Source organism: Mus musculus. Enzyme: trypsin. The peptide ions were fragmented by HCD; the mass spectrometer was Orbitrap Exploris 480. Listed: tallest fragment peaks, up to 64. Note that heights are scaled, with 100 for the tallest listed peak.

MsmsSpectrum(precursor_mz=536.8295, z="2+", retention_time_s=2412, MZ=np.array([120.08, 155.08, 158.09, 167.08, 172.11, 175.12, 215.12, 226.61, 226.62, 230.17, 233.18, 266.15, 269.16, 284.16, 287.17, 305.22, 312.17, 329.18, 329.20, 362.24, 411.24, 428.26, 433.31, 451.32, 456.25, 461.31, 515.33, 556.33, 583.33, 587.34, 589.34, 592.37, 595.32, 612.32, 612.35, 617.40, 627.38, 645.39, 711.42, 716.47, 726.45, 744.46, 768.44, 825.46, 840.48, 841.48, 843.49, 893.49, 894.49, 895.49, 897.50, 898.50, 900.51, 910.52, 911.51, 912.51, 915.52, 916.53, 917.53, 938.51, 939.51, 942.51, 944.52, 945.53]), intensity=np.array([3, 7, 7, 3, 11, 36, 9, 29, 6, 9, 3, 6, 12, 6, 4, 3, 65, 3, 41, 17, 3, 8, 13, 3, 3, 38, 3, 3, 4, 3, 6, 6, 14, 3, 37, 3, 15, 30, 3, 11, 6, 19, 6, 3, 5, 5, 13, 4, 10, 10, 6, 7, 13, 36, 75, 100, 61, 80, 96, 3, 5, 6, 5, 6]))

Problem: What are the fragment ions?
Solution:
312.17 → y3-NH3
329.20 → y3
461.31 → b2
612.35 → y6
175.12 → y1
645.39 → b4
744.46 → b5
362.24 → b1
627.38 → b4-H2O
595.32 → y6-NH3
433.31 → a2
716.47 → a5
215.12 → y2-NH3
428.26 → y4
158.09 → y1-NH3
266.15 → int. VPS-H2O
284.16 → int. VPS
726.45 → b5-H2O
711.42 → y7
305.22 → cleaved tag
411.24 → y4-NH3
617.40 → a4

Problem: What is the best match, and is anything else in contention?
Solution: (+304.21)-GVPSVPGR
Match probability: 0.98
Other candidates: none

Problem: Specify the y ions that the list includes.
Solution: y1, y3, y4, y6 and y7.